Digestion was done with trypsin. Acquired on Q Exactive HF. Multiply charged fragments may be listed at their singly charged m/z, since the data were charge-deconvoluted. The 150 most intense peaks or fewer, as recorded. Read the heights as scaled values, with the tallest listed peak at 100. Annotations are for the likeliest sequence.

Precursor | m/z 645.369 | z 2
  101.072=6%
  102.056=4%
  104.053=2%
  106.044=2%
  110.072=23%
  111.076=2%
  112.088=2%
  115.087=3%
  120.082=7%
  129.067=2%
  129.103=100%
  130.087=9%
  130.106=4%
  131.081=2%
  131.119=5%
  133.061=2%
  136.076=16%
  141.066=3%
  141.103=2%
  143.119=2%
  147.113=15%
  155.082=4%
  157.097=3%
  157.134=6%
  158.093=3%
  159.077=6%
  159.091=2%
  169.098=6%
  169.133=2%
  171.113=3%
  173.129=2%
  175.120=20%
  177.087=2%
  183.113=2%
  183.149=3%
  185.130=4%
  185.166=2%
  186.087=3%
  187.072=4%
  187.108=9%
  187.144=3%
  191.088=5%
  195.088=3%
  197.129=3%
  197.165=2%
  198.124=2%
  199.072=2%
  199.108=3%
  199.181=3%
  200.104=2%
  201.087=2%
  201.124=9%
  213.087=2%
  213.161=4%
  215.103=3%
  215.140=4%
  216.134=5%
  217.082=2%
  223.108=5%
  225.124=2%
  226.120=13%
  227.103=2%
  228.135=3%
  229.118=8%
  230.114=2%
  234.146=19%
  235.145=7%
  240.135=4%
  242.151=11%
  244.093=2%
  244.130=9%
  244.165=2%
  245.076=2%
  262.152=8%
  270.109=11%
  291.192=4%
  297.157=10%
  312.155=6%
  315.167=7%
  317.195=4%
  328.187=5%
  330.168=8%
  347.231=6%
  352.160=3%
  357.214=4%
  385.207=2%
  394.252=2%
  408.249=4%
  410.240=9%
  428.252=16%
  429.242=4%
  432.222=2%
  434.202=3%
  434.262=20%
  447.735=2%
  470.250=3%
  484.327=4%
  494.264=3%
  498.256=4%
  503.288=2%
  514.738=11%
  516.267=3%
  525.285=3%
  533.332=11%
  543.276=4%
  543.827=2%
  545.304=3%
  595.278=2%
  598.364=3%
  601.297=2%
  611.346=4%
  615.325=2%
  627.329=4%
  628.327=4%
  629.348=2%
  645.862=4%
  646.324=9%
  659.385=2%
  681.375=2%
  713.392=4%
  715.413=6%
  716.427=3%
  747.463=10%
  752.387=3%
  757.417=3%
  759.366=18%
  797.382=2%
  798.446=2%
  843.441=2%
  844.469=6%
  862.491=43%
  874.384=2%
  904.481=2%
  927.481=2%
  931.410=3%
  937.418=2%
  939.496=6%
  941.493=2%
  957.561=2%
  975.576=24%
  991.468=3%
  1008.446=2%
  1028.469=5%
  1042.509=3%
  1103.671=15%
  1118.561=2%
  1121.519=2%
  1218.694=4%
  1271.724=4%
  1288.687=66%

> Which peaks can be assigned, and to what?
147.113 y1; 234.146 y2; 347.231 y3; 434.262 y4; 533.332 y5; 747.463 y7; 862.491 y8; 975.576 y9; 1103.671 y10; 1218.694 y11; 187.072 b2; 315.167 b3; 428.252 b4; 543.276 b5; 757.417 b7; 129.103 y1-H2O; 130.087 y1-NH3; 216.134 y2-H2O; 957.561 y9-H2O; 543.827 y10-NH3(2+); 297.157 b3-H2O; 410.240 b4-H2O; 159.077 a2; 312.155 internal-IDT-H2O; 330.168 internal-IDT; 357.214 internal-DKI; 130.106 y1-H2O 13C

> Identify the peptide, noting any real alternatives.
#1 ADKIDTIVSLSK (prob. 99%)